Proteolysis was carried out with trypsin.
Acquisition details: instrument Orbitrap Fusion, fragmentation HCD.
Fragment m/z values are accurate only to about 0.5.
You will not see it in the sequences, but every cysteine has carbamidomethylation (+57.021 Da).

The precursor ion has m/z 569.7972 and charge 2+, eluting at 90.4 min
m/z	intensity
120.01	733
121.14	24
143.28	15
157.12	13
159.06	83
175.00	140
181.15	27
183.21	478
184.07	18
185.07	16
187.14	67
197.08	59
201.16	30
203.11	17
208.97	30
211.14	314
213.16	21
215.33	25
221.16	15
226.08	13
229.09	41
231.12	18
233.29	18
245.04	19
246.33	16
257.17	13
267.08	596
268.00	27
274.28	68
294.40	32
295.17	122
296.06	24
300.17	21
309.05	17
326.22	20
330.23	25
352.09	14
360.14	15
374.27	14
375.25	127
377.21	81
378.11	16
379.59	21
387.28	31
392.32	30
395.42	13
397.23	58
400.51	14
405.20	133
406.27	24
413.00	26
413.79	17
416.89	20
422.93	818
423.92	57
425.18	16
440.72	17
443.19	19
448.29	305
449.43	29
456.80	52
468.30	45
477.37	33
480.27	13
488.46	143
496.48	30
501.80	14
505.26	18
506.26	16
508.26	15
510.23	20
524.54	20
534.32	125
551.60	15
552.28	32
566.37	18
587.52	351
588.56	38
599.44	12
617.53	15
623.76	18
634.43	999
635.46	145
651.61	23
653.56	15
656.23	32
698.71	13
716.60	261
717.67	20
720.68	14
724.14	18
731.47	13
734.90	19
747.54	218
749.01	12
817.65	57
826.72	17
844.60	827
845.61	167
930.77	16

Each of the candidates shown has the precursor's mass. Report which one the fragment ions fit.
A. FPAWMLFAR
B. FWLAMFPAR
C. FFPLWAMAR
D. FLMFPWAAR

Choice C (FFPLWAMAR). Number of matched b and y ions: 6 for A, 3 for B, 13 for C and 7 for D.

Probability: 99%
Explained peaks: imm(W) 159.06 | y1 175.00 | y2-NH3 229.09 | a2 267.08 | b2 295.17 | b3-NH3 375.25 | y3 377.21 | y3 M+1 378.11 | b3 392.32 | y7^2 422.93 | y4 448.29 | y4 M+1 449.43 | a4 477.37 | y8^2 496.48 | y5 634.43 | y5 M+1 635.46 | y6 747.54 | y7 844.60 | y7 M+1 845.61